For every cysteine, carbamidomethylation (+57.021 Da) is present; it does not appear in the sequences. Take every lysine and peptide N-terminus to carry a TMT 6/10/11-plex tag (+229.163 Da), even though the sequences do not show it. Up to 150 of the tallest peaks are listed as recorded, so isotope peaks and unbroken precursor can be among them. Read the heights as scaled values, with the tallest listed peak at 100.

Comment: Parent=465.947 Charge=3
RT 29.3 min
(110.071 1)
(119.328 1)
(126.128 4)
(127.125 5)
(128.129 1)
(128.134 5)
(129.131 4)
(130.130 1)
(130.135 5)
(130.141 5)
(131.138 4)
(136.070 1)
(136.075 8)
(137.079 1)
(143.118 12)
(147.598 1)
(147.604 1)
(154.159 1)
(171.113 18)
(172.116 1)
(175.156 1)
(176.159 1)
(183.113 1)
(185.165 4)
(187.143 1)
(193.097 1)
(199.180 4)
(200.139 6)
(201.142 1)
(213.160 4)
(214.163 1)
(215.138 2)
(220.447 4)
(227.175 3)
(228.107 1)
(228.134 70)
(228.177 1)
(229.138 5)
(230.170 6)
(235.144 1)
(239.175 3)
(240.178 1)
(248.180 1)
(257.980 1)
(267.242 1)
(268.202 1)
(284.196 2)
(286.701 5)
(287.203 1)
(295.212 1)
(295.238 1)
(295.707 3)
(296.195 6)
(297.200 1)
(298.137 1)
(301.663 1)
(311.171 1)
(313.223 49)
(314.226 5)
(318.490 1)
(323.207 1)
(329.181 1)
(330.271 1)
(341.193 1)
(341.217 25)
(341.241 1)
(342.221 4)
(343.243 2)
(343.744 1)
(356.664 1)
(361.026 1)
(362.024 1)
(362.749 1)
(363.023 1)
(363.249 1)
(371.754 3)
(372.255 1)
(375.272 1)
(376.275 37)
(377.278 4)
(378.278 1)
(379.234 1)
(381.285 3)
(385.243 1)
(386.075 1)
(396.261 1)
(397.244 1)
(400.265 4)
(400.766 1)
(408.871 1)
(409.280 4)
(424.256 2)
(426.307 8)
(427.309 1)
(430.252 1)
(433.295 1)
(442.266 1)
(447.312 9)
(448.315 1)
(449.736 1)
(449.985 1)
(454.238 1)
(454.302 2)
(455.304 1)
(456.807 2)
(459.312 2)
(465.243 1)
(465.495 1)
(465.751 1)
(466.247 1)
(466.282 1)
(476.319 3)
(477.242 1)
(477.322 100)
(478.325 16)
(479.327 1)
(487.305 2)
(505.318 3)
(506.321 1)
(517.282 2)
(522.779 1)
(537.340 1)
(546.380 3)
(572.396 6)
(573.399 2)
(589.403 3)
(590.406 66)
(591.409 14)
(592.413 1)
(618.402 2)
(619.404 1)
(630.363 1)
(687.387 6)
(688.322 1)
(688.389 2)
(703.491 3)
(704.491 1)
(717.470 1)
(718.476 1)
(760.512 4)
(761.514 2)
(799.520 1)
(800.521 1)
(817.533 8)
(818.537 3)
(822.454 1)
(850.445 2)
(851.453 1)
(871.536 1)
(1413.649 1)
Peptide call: AESIGYVAK, 90%
Elemental formula: C58[13C]8H108N12[15N]2O18
Theoretical neutral mass: 1394.8175 Da
Cleavages seen: 7 of 8
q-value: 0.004
Protein's organism: Oceanidesulfovibrio marinus
Peak annotations:
m/z 376.275: y1 +K
m/z 447.312: y2 +A
m/z 546.380: y3 +V
m/z 430.252: b2 +AE
m/z 517.282: b3 +S
m/z 630.363: b4 +I
m/z 687.387: b5 +G
m/z 850.445: b6 +Y
m/z 822.454: a6
m/z 136.075: Imm-Y
m/z 230.170: tag ion
m/z 126.128: tag reporter
m/z 127.125: tag reporter
m/z 128.129: tag reporter
m/z 128.134: tag reporter
m/z 129.131: tag reporter
m/z 130.130: tag reporter
m/z 130.135: tag reporter
m/z 130.141: tag reporter
m/z 131.138: tag reporter
m/z 137.079: Imm-Y M+1
m/z 377.278: y1 M+1
m/z 378.278: y1 M+2
m/z 448.315: y2 M+1
m/z 688.389: b5 M+1
m/z 851.453: b6 M+1

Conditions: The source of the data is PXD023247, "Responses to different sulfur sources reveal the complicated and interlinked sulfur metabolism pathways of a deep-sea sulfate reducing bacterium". Species: Oceanidesulfovibrio marinus. Experimental condition: run type: fraction series; strain: CS1; material: cells. Digestion protease: trypsin. Instrument: Q Exactive Plus; fragmentation: HCD.